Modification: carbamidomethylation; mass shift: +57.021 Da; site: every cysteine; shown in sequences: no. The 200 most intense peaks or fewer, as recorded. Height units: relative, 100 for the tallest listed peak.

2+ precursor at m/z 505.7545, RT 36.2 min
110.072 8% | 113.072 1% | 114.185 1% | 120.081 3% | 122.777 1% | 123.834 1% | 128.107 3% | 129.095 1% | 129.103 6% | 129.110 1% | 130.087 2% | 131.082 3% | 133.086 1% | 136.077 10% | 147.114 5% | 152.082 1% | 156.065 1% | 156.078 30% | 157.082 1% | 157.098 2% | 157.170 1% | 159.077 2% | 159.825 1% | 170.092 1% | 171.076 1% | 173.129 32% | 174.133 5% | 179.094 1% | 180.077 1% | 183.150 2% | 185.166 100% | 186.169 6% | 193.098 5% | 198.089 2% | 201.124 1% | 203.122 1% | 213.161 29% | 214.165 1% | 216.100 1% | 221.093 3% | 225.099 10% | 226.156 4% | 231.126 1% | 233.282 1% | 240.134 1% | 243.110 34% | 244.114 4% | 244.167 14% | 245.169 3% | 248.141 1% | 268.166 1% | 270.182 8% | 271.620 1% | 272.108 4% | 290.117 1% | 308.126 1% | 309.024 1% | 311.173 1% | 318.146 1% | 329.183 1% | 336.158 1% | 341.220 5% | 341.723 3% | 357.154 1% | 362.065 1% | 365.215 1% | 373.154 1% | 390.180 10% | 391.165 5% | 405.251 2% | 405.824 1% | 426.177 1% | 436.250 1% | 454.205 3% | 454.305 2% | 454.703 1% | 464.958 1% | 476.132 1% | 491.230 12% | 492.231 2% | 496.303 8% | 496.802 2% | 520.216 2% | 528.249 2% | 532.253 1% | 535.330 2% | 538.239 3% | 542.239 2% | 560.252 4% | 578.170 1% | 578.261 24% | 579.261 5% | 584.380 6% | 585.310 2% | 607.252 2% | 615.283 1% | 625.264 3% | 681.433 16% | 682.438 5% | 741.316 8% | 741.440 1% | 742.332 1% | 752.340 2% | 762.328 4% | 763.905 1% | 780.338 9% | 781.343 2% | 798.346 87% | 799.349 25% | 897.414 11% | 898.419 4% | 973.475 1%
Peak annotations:
ion	m/z
immonium H	110.072
immonium F	120.081
int. VG-CO	129.103
immonium Y	136.077
y1	156.078
y1 13C	157.082
int. VG	157.098
a2	185.166
a2 13C	186.169
int. GY-CO	193.098
b2	213.161
b2 13C	214.165
int. GY	221.093
y2-H2O	225.099
y2	243.110
y2 13C	244.114
b3	270.182
int. GYS-H2O	290.117
int. GYS	308.126
int. STF-H2O	318.146
int. STF	336.158
y3	390.180
y4	491.230
y4 13C	492.231
y5-H2O	560.252
y5	578.261
y5 13C	579.261
y7-H2O	780.338
y7-H2O 13C	781.343
y7	798.346
y7 13C	799.349
y8	897.414
y8 13C	898.419
ID: LVGYSTFSH
Confidence: 0.99
PTMs: none
Molecular formula: C47H67N11O14
Calculated mass: 1009.4869 Da
Protein: Mitochondrial intermediate peptidase (MIPEP, Q99797)
Protein positions: 295-303
Protein's organism: Homo sapiens
Order not shown by the fragments: none

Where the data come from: Sample: Homo sapiens. Fragmented by HCD.